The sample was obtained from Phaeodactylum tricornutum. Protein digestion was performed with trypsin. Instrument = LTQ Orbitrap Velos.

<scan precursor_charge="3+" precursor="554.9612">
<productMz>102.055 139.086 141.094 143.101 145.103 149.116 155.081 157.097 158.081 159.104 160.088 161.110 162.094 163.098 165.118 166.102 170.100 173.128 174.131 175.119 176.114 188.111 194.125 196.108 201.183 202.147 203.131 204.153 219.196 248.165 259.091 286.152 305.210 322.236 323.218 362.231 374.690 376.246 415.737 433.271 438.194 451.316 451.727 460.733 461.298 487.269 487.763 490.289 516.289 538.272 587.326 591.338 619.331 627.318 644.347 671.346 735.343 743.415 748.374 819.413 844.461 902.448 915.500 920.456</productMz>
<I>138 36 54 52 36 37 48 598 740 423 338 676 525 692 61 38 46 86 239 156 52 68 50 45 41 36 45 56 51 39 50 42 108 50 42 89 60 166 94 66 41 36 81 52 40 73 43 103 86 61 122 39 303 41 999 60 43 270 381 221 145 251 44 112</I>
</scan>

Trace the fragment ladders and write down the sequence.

The precursor at m/z 554.9612 with charge 3+ has a neutral mass of 1661.862 Da.

For the y series, read from the C-terminus and start from water plus a proton (19.018):
y1 175.119: +156.101 = R
y(n) 516.289: +341.170 = a stretch that the mass alone does not identify
y(n) 587.326: +71.037 = A
y(n) 644.347: +57.021 = G
y(n) 743.415: +99.068 = V
y(n) 844.461: +101.046 = T
y(n) 915.500: +71.039 = A
End of the y ladder to MH+: 747.37 = a stretch that the mass alone does not identify

Here is the b series, read from the N-terminus and starting from a proton (1.007):
b1 376.246: +375.239 = A with the terminal +304.21
b2 433.271: +57.025 = G
b3 490.289: +57.018 = G
b4 619.331: +129.042 = E
b5 748.374: +129.043 = E
b6 819.413: +71.039 = A
b7 920.456: +101.043 = T

From these steps alone: [iTRAQ8plex]-AGGEEATVGA[341.170]R.

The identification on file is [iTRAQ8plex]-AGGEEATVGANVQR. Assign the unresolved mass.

341.170 = NVQ (calculated 341.170)
Peptide mass: 1661.864 Da (calculated).

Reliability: 0.99
Interpreted peaks: y6 at 644.347 | b5 at 748.374 | b4 at 619.331 | y7 at 743.415 | b7-H2O at 902.448 | b6 at 819.413 | b1 at 376.246 | y1 at 175.119 | y8 at 844.461 | imm. E at 102.055 | y5 at 587.326 | b7 at 920.456 | cleaved tag at 305.210 | b3 at 490.289 | y4 at 516.289 | b2 at 433.271 | y9 at 915.500 | y2-NH3 at 286.152 | y6-NH3 at 627.318 | a4 at 591.338